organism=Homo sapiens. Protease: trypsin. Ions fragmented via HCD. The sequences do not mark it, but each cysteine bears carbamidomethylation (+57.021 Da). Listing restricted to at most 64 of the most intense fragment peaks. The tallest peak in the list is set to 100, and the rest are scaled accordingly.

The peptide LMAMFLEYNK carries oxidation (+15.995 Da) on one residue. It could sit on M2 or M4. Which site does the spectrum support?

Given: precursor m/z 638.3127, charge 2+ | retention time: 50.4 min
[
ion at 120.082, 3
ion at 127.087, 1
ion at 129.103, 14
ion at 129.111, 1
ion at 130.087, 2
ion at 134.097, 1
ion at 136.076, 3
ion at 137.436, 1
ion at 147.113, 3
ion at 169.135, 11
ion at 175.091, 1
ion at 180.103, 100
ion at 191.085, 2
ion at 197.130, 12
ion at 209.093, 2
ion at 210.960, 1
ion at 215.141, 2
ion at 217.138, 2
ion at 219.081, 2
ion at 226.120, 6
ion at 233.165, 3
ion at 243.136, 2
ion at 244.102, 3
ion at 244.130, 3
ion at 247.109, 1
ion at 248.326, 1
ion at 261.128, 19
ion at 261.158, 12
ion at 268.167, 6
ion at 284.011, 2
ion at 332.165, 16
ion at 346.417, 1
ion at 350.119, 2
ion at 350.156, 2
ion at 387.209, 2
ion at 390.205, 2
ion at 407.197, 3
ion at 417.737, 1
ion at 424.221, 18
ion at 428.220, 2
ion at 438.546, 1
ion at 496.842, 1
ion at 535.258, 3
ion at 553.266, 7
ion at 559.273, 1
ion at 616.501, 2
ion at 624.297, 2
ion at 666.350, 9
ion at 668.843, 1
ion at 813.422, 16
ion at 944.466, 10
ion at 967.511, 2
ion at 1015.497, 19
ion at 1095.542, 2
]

The evidence from b2 at 261.128, b3 at 332.165 and y8 at 1015.497 fits M2 and not M4. Assigned site M2: LM[Oxidation]AMFLEYNK.

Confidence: firm
Peak assignments:
120.082 F immonium
129.103 y1-H2O
130.087 y1-NH3
136.076 Y immonium
147.113 y1
191.085 internal-M[Oxidation]A-CO
197.130 b2-CH4SO
215.141 internal-LE-CO
219.081 internal-M[Oxidation]A
243.136 internal-LE
244.130 y2-NH3
261.128 b2
261.158 y2
268.167 b3-CH4SO
332.165 b3
350.156 internal-AMF
390.205 internal-FLE
407.197 y3-NH3
424.221 y3
535.258 y4-H2O
553.266 y4
666.350 y5
813.422 y6
944.466 y7
1015.497 y8